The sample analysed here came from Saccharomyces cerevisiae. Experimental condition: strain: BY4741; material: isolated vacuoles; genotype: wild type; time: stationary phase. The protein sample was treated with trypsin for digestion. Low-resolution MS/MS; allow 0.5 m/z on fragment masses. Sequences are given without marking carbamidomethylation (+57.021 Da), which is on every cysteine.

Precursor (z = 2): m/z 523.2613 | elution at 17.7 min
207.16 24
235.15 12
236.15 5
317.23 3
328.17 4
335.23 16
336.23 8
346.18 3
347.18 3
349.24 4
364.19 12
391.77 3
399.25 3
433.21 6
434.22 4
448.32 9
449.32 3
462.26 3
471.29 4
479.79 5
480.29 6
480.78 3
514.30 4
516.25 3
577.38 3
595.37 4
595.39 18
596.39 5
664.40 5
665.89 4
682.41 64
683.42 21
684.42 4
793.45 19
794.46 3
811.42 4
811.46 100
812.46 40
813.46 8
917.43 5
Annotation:
335.23 y3+ +STK
448.32 y4+ +L
595.39 y5+ +F
682.41 y6+ +S
811.46 y7+ +E
479.79 y8++ +F
235.15 b2+ +SF
364.19 b3+ +E
317.23 y3-H2O+
577.38 y5-H2O+
664.40 y6-H2O+
793.45 y7-H2O+
346.18 b3-H2O+
433.21 b4-H2O+
207.16 a2+
514.30 precursor-H2O++
449.32 y4+ isotope
596.39 y5+ isotope
683.42 y6+ isotope
812.46 y7+ isotope
Proposed peptides:
1) SFESFLSTK (0.99)
Elemental formula: C48H72N10O16
Theoretical neutral mass: 1044.5128 Da
Mass error: -4.5 ppm
Bond coverage: 6 of 8
Protein match: 2-oxoglutarate dehydrogenase, mitochondrial (KGD1, P20967)
Species: Saccharomyces cerevisiae
Cleavage: one end was not made by the enzyme
Residues the ladder does not order: S7-K9